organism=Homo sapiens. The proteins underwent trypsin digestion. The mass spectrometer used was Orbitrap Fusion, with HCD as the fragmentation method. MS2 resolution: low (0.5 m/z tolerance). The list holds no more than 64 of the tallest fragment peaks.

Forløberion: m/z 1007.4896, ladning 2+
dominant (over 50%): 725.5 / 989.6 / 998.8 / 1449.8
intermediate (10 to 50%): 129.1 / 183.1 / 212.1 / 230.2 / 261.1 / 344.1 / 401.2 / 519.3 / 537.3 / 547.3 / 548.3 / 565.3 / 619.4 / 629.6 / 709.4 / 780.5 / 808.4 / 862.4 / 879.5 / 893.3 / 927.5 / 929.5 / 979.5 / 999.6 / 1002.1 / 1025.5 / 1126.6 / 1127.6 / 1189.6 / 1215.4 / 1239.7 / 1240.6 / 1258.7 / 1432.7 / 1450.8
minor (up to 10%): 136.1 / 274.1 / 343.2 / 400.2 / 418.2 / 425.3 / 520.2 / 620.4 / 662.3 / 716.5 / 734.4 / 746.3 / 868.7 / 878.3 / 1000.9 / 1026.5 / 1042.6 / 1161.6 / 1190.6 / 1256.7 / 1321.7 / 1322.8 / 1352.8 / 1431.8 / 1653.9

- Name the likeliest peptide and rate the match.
  QTMGFPLLTYQDRSDNK, confident

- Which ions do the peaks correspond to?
  - 989.6: b9
- 1449.8: y12
- 998.8: parent-H2O++
- 725.5: y12++
- 1450.8: y12 isotope
- 1126.6: y9
- 401.2: b4-NH3
- 1239.7: y10
- 129.1: y1-H2O
- 619.4: y5
- 1025.5: y8
- 1432.7: y12-NH3
- 1127.6: y9 isotope
- 344.1: b3-NH3
- 548.3: b5-NH3
- 261.1: y2
- 565.3: b5
- 862.4: y7
- 893.3: y15++
- 537.3: a5
- 547.3: b5-H2O
- 1240.6: y10 isotope
- 230.2: b2
- 212.1: b2-H2O
- 620.4: y5 isotope
- 662.3: b6
- 734.4: y6
- 1653.9: y14
- 1352.8: y11
- 343.2: b3-H2O
- 400.2: b4-H2O
- 1026.5: y8 isotope
- 1431.8: y12-H2O
- 418.2: b4
- 136.1: Y immonium

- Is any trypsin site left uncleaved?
  After R13; 1 in total.

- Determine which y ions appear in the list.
  y2, y5, y6, y7, y8, y9, y10, y11, y12, y14 and y15.

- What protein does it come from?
  DNA-directed RNA polymerase I subunit RPA2 (POLR1B, Q9H9Y6), residues 694 to 710.

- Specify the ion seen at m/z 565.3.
  At m/z 565.3: b5, corresponding to the first 5 residues (QTMGF), charge 1+.